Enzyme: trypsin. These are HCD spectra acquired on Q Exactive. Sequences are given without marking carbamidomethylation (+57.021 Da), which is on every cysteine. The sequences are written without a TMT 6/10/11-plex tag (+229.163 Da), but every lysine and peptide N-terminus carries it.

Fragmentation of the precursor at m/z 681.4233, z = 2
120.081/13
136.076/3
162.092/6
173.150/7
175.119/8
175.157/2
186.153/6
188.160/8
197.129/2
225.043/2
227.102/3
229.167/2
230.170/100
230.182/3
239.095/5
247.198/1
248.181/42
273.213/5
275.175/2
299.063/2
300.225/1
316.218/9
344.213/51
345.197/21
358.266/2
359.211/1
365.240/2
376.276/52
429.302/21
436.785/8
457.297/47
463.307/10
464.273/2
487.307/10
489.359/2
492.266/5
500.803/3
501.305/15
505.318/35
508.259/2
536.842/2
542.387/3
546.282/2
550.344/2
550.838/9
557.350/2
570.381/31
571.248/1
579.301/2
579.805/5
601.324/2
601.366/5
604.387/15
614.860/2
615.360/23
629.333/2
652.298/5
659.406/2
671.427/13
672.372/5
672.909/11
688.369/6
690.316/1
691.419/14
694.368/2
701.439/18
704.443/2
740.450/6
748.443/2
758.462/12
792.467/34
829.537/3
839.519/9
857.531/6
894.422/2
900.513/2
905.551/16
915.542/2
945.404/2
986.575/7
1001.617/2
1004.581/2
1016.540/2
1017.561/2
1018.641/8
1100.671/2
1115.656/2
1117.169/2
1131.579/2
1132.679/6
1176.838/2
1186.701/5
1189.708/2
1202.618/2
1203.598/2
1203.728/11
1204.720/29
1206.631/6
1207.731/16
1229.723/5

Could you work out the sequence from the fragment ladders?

The precursor m/z of 681.4233 at charge 2+ translates to a neutral mass of 1360.832 Da.

We read the y series from the C-terminus, starting from water plus a proton (19.018):
y1 376.276: +357.258 = K(+229.16)
y2 505.318: +129.042 = E
y3 604.387: +99.069 = V
y4 691.419: +87.032 = S
y5 792.467: +101.048 = T
y6 905.551: +113.084 = L/I
y7 1018.641: +113.090 = L/I
Intact peptide (MH+) less the final y ion: 343.20 = N with the terminal +229.16

Reading from the N-terminal end, the b series starts at a proton (1.007):
b1 344.213: +343.206 = N with the terminal +229.16
b2 457.297: +113.084 = L/I
b3 570.381: +113.084 = L/I
b4 671.427: +101.046 = T
b5 758.462: +87.035 = S
b6 857.531: +99.069 = V
b7 986.575: +129.044 = E
Last b ion to whole peptide (MH+, less water): 357.25 = K(+229.16)

Spectrum assigned to NLITSVEK (calc. 1360.833 Da). The masses do not tell L from I, so that choice is not read from the ladders.

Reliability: very strong, 99%
Peak annotations:
- whole tag, 230.170
- y1, 376.276
- b1, 344.213
- b2, 457.297
- y2, 505.318
- y5, 792.467
- b3, 570.381
- a2, 429.302
- y6, 905.551
- y7-17^2, 501.305
- y3, 604.387
- y4, 691.419
- b4, 671.427
- b5, 758.462
- p-17^2, 672.909
- y2-18, 487.307
- a1, 316.218
- b6-18, 839.519
- y7, 1018.641
- b7, 986.575
- b5-18, 740.450
- b6, 857.531
- a3, 542.387
- a6, 829.537
- y7-17, 1001.617
- y1-18, 358.266